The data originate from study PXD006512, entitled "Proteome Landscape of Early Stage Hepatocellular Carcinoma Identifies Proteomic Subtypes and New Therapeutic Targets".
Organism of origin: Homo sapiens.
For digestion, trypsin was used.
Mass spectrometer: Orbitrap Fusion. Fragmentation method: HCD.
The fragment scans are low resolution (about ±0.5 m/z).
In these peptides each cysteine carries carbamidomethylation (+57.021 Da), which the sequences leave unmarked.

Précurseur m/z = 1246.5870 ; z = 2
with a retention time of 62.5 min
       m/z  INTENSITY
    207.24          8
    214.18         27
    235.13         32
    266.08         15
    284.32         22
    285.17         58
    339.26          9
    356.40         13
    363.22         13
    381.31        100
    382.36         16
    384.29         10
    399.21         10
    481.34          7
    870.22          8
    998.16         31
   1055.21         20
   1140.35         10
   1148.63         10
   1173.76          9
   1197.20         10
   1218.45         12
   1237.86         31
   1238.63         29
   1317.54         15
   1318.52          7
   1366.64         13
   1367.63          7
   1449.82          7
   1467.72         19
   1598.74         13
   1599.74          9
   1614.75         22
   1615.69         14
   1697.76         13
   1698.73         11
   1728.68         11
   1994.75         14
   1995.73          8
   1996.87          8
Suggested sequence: unknown